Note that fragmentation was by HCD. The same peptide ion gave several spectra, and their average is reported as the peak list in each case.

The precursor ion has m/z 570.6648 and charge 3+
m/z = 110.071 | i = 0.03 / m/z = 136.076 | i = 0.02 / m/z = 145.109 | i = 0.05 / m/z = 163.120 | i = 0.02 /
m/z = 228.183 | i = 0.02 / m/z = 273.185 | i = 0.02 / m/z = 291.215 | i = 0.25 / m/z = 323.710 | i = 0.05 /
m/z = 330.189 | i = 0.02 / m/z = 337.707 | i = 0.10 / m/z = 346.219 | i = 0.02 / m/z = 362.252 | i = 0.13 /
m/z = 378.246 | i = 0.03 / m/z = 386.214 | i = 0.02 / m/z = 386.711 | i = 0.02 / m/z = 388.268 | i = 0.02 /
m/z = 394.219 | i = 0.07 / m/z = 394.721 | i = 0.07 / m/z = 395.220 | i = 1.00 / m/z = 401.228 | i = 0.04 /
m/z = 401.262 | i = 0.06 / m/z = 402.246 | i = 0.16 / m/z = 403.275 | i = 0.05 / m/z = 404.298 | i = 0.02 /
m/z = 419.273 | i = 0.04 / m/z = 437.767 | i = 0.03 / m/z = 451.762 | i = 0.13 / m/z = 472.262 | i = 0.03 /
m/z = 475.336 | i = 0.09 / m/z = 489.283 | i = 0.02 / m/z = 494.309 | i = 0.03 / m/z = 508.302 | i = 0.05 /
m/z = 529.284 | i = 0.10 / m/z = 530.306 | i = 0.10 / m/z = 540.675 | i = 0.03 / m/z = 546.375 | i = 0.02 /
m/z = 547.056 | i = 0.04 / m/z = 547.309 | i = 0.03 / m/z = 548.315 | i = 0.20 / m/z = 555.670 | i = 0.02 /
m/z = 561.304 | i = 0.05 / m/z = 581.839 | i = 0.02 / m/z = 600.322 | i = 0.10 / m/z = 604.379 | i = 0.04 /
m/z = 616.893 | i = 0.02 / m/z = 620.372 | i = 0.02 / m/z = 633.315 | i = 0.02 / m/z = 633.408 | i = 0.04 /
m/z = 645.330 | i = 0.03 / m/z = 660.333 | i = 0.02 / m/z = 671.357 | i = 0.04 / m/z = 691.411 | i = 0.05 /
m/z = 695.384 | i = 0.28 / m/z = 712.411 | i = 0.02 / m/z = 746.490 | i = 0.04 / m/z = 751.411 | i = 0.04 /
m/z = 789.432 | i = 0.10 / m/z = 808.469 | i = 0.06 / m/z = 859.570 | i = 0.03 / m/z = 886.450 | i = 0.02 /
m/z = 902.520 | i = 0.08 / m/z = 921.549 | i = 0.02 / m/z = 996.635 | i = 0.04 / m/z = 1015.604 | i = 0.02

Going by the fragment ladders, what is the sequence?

With a charge of 3+, the precursor at m/z 570.6648 amounts to 1708.973 Da as a neutral molecule.

With water plus a proton (19.018) as the starting point, the y ladder from the C-terminus reads:
y1 291.215: +272.197 = K(+144.10)
y2 419.273: +128.058 = Q
y3 548.315: +129.042 = E
y4 695.384: +147.069 = F
y5 808.469: +113.085 = L/I
y6 921.549: +113.080 = L/I
Remainder from the last y ion to MH+: 788.43 = a stretch of undetermined residues

b ions read from the N-terminal end; the starting point is a proton (1.007):
b? 789.432: +788.425 = a stretch of undetermined residues
b? 902.520: +113.088 = L/I
b? 1015.604: +113.084 = L/I

These steps get as far as <788.425>LLFEQK(+144.10), leaving the gaps open. L is written for L/I.

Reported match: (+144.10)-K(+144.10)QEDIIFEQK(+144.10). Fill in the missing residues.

(+144.10)-K(+144.10)QED weighs 788.427, for the gap of 788.425.
The peptide's calculated mass is 1708.973 Da.

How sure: 0.99
Marked peaks: 145.109 -> whole tag, 273.185 -> b2(2+), 291.215 -> y1, 337.707 -> b3(2+), 386.214 -> b4-H2O(2+), 386.711 -> b4-NH3(2+), 395.220 -> b4(2+), 401.262 -> y2-H2O, 402.246 -> y2-NH3, 419.273 -> y2, 451.762 -> b5(2+), 508.302 -> b6(2+), 530.306 -> y3-H2O, 548.315 -> y3, 581.839 -> b7(2+), 695.384 -> y4, 789.432 -> b4, 808.469 -> y5, 902.520 -> b5, 921.549 -> y6, 1015.604 -> b6